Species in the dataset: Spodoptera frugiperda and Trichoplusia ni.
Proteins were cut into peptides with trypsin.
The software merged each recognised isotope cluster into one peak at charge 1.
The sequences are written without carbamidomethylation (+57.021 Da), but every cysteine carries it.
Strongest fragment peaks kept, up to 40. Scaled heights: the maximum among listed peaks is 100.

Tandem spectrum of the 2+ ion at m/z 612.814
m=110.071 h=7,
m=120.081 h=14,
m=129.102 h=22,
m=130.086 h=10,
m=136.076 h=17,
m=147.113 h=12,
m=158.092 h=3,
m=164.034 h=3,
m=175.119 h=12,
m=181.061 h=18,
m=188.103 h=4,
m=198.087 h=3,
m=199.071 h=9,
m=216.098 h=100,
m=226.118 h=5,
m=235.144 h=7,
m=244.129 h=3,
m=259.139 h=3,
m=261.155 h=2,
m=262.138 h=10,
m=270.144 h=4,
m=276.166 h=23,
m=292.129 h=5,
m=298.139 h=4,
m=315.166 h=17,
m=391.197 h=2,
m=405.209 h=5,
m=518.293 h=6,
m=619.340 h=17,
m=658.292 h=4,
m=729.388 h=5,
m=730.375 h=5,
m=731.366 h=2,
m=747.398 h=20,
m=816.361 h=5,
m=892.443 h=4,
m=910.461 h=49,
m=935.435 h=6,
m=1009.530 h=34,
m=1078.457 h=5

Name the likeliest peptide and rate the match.
SQVYQTIETR
Assignment confidence: 99%

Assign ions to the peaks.
imm. Y: 136.076
y1-17: 158.092
y1: 175.119
a2: 188.103
b2-18: 198.087
b2-17: 199.071
b2: 216.098
y2-17: 259.139
y2: 276.166
internal YQ: 292.129
b3-17: 298.139
b3: 315.166
internal QVY: 391.197
y3: 405.209
y4: 518.293
y5: 619.340
y6-18: 729.388
y6-17: 730.375
y6: 747.398
y7-18: 892.443
y7: 910.461
y8: 1009.530

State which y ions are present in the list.
y1, y2, y3, y4, y5, y6, y7 and y8.

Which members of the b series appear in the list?
b2 and b3.